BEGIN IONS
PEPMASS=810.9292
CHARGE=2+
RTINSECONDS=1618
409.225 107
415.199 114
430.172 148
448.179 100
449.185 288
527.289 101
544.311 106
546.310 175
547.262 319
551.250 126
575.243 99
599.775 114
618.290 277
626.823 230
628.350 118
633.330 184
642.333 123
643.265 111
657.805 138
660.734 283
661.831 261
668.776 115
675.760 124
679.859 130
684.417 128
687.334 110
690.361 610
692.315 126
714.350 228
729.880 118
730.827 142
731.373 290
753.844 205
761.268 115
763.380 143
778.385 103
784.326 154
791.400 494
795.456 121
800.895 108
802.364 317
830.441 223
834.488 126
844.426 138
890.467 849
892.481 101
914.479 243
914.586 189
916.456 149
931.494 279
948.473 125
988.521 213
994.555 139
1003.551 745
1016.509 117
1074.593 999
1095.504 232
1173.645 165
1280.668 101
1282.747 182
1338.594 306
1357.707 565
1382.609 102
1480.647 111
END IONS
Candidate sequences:
1. FDGQVAIVTGSGSGIGR [very strong, 99%]
Calculated mass: 1619.8267 Da | Share of listed intensity explained: 47% | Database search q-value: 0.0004 | Residues the ladder does not order: F1-Q4, G12-R17
Assignments:
* 430.17 = b4-H2O
* 448.18 = b4
* 546.31 = y6
* 547.26 = b5
* 618.29 = b6
* 633.33 = y7
* 690.36 = y8
* 714.35 = b7-NH3
* 731.37 = b7
* 791.40 = y9
* 830.44 = b8
* 890.47 = y10
* 914.48 = b9-NH3
* 931.49 = b9
* 988.52 = b10
* 1003.55 = y11
* 1074.59 = y12
* 1173.65 = y13

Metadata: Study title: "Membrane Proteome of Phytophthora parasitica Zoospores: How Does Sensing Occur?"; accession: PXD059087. The material is from Phytophthora nicotianae. Conditions of this sample: material: zoospore flagella membrane fraction; time: zoospore stage; medium: V8 liquid medium, then 2% water agar for 7 days, zoospores released in water; extract: membrane-enriched (Mem-PER), SDS-PAGE gel band in-gel tryptic digest. Cleavage enzyme: trypsin. Measurements were performed with timsTOF Pro as the instrument.